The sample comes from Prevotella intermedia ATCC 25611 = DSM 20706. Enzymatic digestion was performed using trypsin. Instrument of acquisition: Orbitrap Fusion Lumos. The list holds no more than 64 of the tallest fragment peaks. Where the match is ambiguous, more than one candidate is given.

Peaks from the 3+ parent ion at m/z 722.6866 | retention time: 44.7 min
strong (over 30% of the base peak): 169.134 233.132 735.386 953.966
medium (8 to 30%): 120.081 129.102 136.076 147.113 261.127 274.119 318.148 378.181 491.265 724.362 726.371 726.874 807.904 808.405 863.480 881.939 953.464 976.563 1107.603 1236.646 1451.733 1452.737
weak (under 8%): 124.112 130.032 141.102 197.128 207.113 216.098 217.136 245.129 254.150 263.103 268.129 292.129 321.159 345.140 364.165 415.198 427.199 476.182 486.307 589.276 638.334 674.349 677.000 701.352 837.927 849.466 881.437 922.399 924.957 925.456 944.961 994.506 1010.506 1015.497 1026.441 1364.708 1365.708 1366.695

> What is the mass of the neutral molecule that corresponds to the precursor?
(m/z − 1.00728) × 3 = 2165.038 Da.

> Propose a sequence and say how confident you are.
M[Oxidation]IGSFYSQEMLKPFIGC[Propionamide]K 0.90

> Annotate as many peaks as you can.
147.113: y1, 321.159: y2, 378.181: y3, 491.265: y4, 638.334: y5, 735.386: y6, 863.480: y7, 976.563: y8, 1107.603: y9, 1236.646: y10, 1364.708: y11, 1451.733: y12, 726.371: y12(2+), 807.904: y13(2+), 881.437: y14(2+), 924.957: y15(2+), 953.464: y16(2+), 261.127: b2, 318.148: b3, 129.102: y1-18, 674.349: y11-17(2+), 197.128: b2-64, 254.150: b3-64, 233.132: a2, 701.352: precursor-64(3+), 216.098: int(SQ), 245.129: int(PF), 274.119: int(GSF-18), 292.129: int(GSF), 345.140: int(SQE), 476.182: int(SQEM), 486.307: int(LKPF), 589.276: int(PFIGC[Propionamide]), 120.081: Imm-F, 136.076: Imm-Y, 726.874: y12(2+) M+1, 808.405: y13(2+) M+1, 881.939: y14(2+) M+1, 925.456: y15(2+) M+1, 1365.708: y11 M+1, 1452.737: y12 M+1

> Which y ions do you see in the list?
y1, y2, y3, y4, y5, y6, y7, y8, y9, y10, y11, y12, y13, y14, y15 and y16.

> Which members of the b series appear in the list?
b2 and b3.